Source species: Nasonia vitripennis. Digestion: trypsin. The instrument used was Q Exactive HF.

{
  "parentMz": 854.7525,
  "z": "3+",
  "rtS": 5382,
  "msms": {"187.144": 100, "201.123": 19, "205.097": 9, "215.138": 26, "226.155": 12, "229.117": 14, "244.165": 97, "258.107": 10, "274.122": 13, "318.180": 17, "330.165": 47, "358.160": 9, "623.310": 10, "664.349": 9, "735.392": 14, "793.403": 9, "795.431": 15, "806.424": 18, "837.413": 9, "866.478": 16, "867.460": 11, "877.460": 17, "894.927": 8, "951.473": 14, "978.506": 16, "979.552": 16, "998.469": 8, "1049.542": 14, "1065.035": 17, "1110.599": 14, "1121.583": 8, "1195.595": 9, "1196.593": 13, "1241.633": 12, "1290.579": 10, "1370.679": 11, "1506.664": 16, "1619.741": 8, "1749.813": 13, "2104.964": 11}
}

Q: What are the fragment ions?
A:
- y2, 244.165
- y7, 795.431
- y8, 866.478
- y9, 979.552
- y10, 1110.599
- y11, 1241.633
- y12, 1370.679
- y15, 1749.813
- b2, 215.138
- b3, 330.165
- y2-18, 226.155
- a2, 187.144
- internal ID-28, 201.123
- internal ID, 229.117
- internal EQ, 258.107
- internal DLE, 358.160

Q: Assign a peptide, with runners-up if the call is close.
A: TIDLEQLTDYEMMIASHLVDPK - near certain
Likely also present: LC(cam)YVALDFEQEM(ox)ATAAASTSLEK (3+), giving b2 274.122, y6 664.349, y8 806.424, y9 877.460, y10 978.506, y11 1049.542